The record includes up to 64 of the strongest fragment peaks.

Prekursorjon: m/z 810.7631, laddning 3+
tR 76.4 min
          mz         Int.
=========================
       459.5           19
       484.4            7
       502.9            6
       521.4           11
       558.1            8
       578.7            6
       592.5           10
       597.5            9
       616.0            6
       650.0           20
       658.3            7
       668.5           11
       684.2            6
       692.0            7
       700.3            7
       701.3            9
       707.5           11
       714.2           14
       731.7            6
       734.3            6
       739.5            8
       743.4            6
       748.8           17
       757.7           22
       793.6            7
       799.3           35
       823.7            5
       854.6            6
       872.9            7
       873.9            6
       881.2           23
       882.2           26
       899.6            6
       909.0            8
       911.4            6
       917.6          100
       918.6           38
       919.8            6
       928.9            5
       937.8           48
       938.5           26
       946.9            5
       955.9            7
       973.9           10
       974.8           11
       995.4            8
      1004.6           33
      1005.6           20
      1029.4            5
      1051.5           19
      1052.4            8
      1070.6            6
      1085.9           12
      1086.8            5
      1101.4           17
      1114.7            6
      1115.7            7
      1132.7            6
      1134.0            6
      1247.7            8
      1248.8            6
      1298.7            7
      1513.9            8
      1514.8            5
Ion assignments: y4 521.4, y5 +A 592.5, y6 +D 707.5, y8 +PL 917.6, y8²⁺ 459.5, y9 +S 1004.6, y9²⁺ 502.9, y10 +Q 1132.7, y11 +D 1247.7, y13²⁺ +TL 731.7, y16²⁺ +GED 882.2, y18²⁺ +LA 973.9, b4 484.4, b5 +L 597.5, b6 +A 668.5, b8 +GE 854.6, b10 +DT 1070.6, b12 +LD 1298.7, b12²⁺ 650.0, b13²⁺ +Q 714.2, b14 +S 1513.9, b14²⁺ 757.7, b20²⁺ 1085.9, y8-H2O 899.6, y10-H2O 1114.7, y10-NH3 1115.7, b14-H2O²⁺ 748.8, y8 M+1 918.6, y9 M+1 1005.6, y11 M+1 1248.8, b14 M+1 1514.8
Peptide matches:
1. LKEILAGEDTLDQSPLDAFINK	secure, 99%
Modifications: none
Calculated monoisotopic mass: 2429.2690 Da
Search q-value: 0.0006
Protein: Phosphomannomutase (SAMN02745229_02790, A0A1M5ZWF3)
Precursor neutral mass: 2429.267 Da
Order not shown by the fragments: L1-I4, G7-E8, P15-L16, F19-I20, N21-K22

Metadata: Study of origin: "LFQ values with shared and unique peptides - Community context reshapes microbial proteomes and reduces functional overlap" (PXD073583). Digested with trypsin. Fragmentation used: CID. Fragment m/z values are accurate only to about 0.5.